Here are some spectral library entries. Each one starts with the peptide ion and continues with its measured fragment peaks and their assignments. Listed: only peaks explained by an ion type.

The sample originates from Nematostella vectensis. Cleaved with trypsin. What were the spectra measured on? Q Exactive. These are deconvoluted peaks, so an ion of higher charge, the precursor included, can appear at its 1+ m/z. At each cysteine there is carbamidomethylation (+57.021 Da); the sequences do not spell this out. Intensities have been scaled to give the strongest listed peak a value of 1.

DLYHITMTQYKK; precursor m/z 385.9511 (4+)
1294.66: 0.125 y10-H2O;
1149.61: 0.375 y9;
1131.59: 0.066 y9-H2O;
1012.55: 0.138 y8;
899.47: 0.110 y7;
881.45: 0.065 y7-H2O;
798.42: 0.161 y6;
667.38: 0.420 y5;
566.33: 0.101 y4;
549.31: 0.180 y4-NH3;
515.26: 0.150 YHIT internal;
414.21: 0.153 LYH internal;
301.13: 0.426 YH internal;
292.17: 0.111 YK internal;
275.21: 0.073 y2;
273.13: 0.088 YH-CO internal;
251.15: 0.092 HI internal;
223.16: 0.083 HI-CO internal;
201.12: 1.000 a2;
147.11: 0.124 y1;
136.08: 0.352 imm(Y);
130.09: 0.100 y1-NH3;
129.10: 0.423 y1-H2O;
110.07: 0.236 imm(H)
Confidence in the match: 0.99